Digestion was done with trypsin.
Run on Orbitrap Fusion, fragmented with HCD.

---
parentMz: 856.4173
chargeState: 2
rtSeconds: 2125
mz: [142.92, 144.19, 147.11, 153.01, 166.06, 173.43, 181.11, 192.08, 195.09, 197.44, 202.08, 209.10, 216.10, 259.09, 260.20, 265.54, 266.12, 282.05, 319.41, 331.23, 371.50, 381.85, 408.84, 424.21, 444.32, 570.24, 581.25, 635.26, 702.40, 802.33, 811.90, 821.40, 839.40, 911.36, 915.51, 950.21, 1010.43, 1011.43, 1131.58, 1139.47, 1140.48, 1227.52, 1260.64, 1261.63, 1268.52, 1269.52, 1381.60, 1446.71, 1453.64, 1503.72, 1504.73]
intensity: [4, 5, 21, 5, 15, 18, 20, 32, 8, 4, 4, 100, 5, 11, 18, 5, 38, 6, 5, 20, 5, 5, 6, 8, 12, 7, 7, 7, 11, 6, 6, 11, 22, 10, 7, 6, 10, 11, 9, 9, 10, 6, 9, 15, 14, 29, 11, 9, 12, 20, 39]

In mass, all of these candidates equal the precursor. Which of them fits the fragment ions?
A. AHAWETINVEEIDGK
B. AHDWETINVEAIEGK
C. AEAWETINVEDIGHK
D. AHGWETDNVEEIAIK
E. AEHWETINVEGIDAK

Which one? D, AHGWETDNVEEIAIK. Matched b and y ions: 3 for A, 3 for B, 1 for C, 19 for D and 1 for E.

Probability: 99%
Ions assigned: y1 = 147.11, y2 = 260.20, y3 = 331.23, y4 = 444.32, y6 = 702.40, y8 = 915.51, y10 = 1131.58, y11 = 1260.64, y12 = 1446.71, y13 = 1503.72, b2 = 209.10, b3 = 266.12, b5 = 581.25, b8 = 911.36, b9 = 1010.43, b10 = 1139.47, b10^2+ = 570.24, b11 = 1268.52, b12 = 1381.60, y14-18^2+ = 811.90, a2 = 181.11, int(HG) = 195.09, int(EE) = 259.09, b9 13C = 1011.43, b10 13C = 1140.48